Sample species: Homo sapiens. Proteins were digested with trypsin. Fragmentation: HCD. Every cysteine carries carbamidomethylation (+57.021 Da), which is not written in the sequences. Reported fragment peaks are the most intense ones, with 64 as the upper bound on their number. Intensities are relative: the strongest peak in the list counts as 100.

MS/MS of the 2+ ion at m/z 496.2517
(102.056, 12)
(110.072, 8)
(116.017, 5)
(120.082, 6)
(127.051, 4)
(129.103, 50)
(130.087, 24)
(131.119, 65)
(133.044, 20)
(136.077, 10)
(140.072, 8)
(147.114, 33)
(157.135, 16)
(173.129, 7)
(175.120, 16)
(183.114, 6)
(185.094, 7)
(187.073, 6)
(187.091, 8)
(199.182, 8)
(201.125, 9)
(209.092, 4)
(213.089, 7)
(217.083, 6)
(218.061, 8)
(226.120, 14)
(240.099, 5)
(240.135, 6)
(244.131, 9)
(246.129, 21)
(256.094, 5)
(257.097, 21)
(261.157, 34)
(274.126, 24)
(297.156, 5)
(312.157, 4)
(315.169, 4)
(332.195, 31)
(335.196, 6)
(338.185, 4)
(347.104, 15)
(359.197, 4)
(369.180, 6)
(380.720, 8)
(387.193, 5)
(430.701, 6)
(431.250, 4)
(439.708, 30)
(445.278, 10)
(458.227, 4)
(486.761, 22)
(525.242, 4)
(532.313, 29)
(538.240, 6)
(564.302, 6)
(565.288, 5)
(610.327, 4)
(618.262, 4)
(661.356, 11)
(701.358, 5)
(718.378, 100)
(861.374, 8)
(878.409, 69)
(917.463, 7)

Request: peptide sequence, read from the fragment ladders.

At charge 2+, a precursor m/z of 496.2517 gives a neutral mass of 990.489 Da.

From a start of water plus a proton (19.018), the y ions read from the C-terminal end:
y1 147.114: +128.096 = K
y2 261.157: +114.043 = N
y3 332.195: +71.038 = A
y4 445.278: +113.083 = L/I
y5 532.313: +87.035 = S
y6 661.356: +129.043 = a gap consistent with E
y7 718.378: +57.022 = G
y8 878.409: +160.031 = C(+57.02)
From: last y ion; to: whole peptide (MH+); difference: 113.09 = L/I

From these steps alone: LCG[129.043]SLANK. L stands for leucine or isoleucine, which have the same mass.

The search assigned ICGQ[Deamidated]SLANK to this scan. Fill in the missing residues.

Q[Deamidated] weighs 129.043, for the gap of 129.043.
The whole peptide comes to 990.480 Da, against 990.489 measured.

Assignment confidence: 0.99
Ions assigned:
129.103,y1-H2O
130.087,y1-NH3
133.044,immonium C(cam)
147.114,y1
173.129,int. SL-CO
183.114,int. SL-H2O
187.073,int. GQ[Deamidated]
201.125,int. SL
217.083,int. Q[Deamidated]S
218.061,int. CG
244.131,y2-NH3
246.129,a2
261.157,y2
274.126,b2
315.169,y3-NH3
332.195,y3
347.104,int. CGQ[Deamidated]
387.193,int. GQ[Deamidated]SL
430.701,y8-H2O(2+)
439.708,y8(2+)
445.278,y4
532.313,y5
661.356,y6
701.358,y7-NH3
718.378,y7
878.409,y8